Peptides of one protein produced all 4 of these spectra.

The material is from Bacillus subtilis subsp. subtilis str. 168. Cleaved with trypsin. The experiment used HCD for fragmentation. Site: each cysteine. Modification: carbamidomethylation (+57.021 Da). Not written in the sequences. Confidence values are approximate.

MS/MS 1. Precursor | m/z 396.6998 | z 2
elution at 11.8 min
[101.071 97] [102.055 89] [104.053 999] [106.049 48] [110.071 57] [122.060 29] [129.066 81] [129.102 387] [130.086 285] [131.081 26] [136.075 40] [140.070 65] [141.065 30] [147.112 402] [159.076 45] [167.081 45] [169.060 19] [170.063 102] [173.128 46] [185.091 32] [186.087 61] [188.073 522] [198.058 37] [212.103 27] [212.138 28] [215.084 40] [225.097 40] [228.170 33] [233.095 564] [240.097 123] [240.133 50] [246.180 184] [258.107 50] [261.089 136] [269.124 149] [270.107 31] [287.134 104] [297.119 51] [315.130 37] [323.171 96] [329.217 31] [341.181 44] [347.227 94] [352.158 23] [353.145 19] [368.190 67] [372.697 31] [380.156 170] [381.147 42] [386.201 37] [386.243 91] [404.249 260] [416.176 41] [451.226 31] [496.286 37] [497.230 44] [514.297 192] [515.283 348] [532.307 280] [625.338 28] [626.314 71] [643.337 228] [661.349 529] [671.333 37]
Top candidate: MEQGTVK (prob. 99%)
Ions assigned: 101.071 = Imm-Q; 102.055 = Imm-E; 104.053 = Imm-M; 129.102 = y1-H2O; 130.086 = y1-NH3; 131.081 = internal GT-CO; 141.065 = internal GT-H2O; 147.112 = y1; 159.076 = internal GT; 186.087 = internal QG; 228.170 = y2-H2O; 233.095 = a2; 240.097 = internal EQ-H2O; 246.180 = y2; 258.107 = internal EQ; 261.089 = b2; 269.124 = internal QGT-H2O; 287.134 = internal QGT; 297.119 = internal EQG-H2O; 315.130 = internal EQG; 329.217 = y3-H2O; 347.227 = y3; 386.201 = internal QGTV; 386.243 = y4-H2O; 404.249 = y4; 416.176 = internal EQGT; 514.297 = y5-H2O; 515.283 = y5-NH3; 532.307 = y5; 643.337 = y6-H2O; 661.349 = y6

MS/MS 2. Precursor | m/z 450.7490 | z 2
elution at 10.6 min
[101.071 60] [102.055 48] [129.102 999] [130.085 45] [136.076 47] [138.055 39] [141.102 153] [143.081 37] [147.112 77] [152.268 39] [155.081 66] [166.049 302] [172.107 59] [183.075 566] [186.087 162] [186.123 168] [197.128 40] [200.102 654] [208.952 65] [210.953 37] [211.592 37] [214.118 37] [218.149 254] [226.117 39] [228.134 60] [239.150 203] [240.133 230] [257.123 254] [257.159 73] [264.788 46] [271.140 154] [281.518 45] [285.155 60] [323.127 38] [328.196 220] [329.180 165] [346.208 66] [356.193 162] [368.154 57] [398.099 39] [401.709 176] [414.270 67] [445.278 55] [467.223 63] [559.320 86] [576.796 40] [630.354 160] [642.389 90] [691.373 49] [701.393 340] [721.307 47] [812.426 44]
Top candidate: AQAANVQKA (prob. 99%)
Ions assigned: 101.071 = Imm-Q; 172.107 = a2; 183.075 = b2-NH3; 200.102 = b2; 218.149 = y2; 257.123 = internal AAN; 271.140 = b3; 285.155 = internal ANV; 328.196 = y3-H2O; 329.180 = y3-NH3; 346.208 = y3; 356.193 = internal AANV; 445.278 = y4; 559.320 = y5; 630.354 = y6; 701.393 = y7; 812.426 = y8-NH3

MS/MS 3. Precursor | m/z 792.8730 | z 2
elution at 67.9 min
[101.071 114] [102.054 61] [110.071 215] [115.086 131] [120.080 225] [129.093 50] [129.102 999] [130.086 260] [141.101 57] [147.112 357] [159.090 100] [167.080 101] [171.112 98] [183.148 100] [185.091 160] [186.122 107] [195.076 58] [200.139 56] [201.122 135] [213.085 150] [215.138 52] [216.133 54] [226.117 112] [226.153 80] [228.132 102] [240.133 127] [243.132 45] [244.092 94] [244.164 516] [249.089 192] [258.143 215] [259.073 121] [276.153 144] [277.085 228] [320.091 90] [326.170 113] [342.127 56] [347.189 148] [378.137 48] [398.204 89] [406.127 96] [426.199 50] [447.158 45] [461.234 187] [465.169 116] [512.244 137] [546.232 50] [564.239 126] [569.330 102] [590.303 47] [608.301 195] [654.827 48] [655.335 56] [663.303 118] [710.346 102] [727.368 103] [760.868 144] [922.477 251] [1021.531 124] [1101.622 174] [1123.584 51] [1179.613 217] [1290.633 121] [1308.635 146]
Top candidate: M[Oxidation]EQ[Deamidated]GTVKWFNAEK (prob. 99%)
Ions assigned: 102.054 = Imm-E; 120.080 = Imm-F; 129.102 = y1-H2O; 130.086 = y1-NH3; 147.112 = y1; 159.090 = Imm-W; 213.085 = b2-CH4SO; 249.089 = a2; 258.143 = y2-H2O; 259.073 = b2-H2O; 276.153 = y2; 277.085 = b2; 342.127 = b3-CH4SO; 347.189 = y3; 378.137 = a3; 406.127 = b3; 461.234 = y4; 590.303 = y10(2+); 608.301 = y5; 654.827 = y11(2+); 655.335 = y11(2+) isotope; 710.346 = y12-H2O(2+); 760.868 = precursor-CH4SO(2+); 922.477 = y7; 1021.531 = y8; 1179.613 = y10; 1290.633 = y11-H2O; 1308.635 = y11

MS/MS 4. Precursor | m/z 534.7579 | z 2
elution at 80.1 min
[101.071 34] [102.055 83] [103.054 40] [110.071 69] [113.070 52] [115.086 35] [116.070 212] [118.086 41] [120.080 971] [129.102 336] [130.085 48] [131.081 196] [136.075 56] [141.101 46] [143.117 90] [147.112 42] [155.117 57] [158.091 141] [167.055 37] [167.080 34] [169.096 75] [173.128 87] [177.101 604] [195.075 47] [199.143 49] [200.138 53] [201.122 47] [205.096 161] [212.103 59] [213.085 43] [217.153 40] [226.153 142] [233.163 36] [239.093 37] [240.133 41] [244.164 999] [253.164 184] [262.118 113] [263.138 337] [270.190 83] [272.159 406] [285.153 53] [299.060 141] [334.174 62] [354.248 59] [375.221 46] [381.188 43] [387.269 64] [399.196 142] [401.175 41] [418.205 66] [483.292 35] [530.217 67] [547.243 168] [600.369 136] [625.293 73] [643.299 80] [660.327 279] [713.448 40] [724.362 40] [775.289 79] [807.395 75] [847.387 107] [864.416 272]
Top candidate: GFGFIEREN (prob. 99%)
Ions assigned: 102.055 = Imm-E; 120.080 = Imm-F; 177.101 = a2; 205.096 = b2; 262.118 = b3; 401.175 = y3-NH3; 418.205 = y3; 530.217 = y4-NH3; 547.243 = y4; 643.299 = y5-NH3; 660.327 = y5; 807.395 = y6; 847.387 = y7-NH3; 864.416 = y7

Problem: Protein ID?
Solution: Cold shock protein CspC (cspC, P39158).

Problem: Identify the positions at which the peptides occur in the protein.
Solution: MEQGTVK (1-7), MEQGTVKWFNAEK (1-13), GFGFIEREN (14-22), AQAANVQKA (58-66).

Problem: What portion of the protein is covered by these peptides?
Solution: 31 of 66 amino acid residues (47%).